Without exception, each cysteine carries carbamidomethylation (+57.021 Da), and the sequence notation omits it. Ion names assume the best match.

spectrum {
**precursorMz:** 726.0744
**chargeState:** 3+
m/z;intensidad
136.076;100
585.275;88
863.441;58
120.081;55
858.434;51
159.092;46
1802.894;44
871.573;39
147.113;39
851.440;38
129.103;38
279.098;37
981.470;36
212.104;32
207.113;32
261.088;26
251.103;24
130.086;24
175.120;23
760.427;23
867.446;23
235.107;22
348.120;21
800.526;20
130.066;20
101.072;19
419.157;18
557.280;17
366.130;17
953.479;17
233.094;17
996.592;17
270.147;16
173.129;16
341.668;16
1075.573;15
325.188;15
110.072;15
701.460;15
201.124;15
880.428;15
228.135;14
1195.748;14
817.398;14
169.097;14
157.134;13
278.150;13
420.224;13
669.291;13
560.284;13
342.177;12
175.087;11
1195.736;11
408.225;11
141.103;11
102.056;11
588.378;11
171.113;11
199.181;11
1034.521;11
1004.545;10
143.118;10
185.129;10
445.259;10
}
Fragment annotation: 585.275 b6, 871.573 y8, 147.113 y1, 129.103 y1-18, 981.470 b10, 130.086 y1-17, 800.526 y7, 101.072 imm(Q), 557.280 a6, 953.479 a10, 341.668 b7^2+, 325.188 internal-PNI, 701.460 y6, 880.428 b9, 1195.736 y11, 588.378 y5
First choice: NRDGAAPPTTPNIAVLLQVTK (90%)
Formula: C95H162N28O30 | Precursor error: +0.1 ppm | Observed mass: 2175.201 Da

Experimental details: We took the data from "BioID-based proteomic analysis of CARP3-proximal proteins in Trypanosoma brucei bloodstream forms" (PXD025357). Source organism: Trypanosoma brucei. Experimental condition: material: cells; time: bloodstream form. Proteins were proteolysed with trypsin. Acquired on Q Exactive. Peaks come from MaxQuant's processed lists, in which most multiply charged fragments are given as 1+.